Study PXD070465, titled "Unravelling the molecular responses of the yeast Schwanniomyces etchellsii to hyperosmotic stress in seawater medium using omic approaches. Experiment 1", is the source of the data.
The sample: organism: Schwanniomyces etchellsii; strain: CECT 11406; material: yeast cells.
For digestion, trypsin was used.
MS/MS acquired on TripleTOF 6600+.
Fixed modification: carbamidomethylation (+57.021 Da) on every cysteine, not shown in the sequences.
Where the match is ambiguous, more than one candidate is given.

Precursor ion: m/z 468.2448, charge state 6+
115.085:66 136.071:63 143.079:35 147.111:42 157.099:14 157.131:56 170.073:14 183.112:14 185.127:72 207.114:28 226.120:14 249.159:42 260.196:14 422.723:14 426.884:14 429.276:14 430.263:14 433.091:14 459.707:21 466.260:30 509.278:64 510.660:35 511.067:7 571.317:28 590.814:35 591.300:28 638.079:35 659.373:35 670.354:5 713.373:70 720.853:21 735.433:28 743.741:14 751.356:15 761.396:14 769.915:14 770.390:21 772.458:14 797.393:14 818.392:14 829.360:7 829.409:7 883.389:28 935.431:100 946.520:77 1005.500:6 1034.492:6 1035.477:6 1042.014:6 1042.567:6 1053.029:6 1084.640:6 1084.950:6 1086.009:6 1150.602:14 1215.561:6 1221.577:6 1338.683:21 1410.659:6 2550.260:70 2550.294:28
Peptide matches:
1. LAAPSHWM[Oxidation]LDKLSGTYAPRPSAGPHK | strong
Modified residues: oxidation on M8 | Chemical formula: C126H194N36O35S | Monoisotopic mass: 2803.4228 Da | Error: +0.8 ppm | Bonds covered: 8 of 25 | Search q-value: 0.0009
Annotation: y1 147.111, a2 157.131, b2 185.127, int(AGP) 226.120, y5 509.278, y11(2+) 590.814, y14(2+) 713.373, y15-17(2+) 761.396, y15(2+) 769.915, y9 946.520, b9-18 1005.500, y13 1338.683